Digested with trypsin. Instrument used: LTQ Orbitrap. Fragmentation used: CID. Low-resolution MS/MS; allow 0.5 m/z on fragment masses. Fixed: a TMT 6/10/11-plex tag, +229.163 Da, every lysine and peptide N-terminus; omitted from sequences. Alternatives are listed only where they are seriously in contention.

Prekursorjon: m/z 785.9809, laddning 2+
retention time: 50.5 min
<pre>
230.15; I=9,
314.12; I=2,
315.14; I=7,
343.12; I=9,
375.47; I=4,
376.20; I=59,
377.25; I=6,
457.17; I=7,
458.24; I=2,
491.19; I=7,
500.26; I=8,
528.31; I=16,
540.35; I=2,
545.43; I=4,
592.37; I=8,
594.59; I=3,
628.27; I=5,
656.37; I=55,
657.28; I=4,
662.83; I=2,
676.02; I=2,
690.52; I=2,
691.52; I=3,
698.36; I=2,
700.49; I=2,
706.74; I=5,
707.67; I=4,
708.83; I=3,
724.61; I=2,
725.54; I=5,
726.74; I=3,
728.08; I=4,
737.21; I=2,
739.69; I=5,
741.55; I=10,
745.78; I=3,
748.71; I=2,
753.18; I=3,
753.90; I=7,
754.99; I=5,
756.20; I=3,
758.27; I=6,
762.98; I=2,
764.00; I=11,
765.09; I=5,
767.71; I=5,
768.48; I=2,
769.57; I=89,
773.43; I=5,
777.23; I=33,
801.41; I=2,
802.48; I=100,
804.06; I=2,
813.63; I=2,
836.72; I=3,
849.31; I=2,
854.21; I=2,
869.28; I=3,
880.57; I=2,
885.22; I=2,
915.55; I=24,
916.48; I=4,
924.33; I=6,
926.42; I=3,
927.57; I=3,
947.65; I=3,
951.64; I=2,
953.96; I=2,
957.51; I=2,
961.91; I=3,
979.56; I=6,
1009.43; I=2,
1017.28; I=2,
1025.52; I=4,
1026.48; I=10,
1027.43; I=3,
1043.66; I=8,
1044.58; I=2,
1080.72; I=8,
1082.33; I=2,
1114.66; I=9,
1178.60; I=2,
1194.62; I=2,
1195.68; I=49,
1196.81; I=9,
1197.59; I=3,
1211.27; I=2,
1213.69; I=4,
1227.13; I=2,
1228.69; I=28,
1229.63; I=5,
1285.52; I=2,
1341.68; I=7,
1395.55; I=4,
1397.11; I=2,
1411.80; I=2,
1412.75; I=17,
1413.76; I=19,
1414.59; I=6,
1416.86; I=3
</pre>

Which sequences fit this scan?
1) INAQLPLTDK (very strong)

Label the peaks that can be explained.
b1 = 343.12, y1 = 376.20, y1+i = 377.25, y2 = 491.19, a3 = 500.26, b3 = 528.31, y3 = 592.37, b4 = 656.37, b4+i = 657.28, a5 = 741.55, b5 = 769.57, prec-H2O^2 = 777.23, y5 = 802.48, y6 = 915.55, y6+i = 916.48, b7 = 979.56, y7-H2O = 1025.52, y7 = 1043.66, y7+i = 1044.58, b8 = 1080.72, y8 = 1114.66, b9-NH3 = 1178.60, b9 = 1195.68, b9+i = 1196.81, y9 = 1228.69, y9+i = 1229.63

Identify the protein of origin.
Dephospho-CoA kinase domain-containing protein (DCAKD, Q8WVC6), residues 159 to 168.

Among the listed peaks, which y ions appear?
y1, y2, y3, y5, y6, y7, y8 and y9.

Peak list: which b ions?
b1, b3, b4, b5, b7, b8 and b9.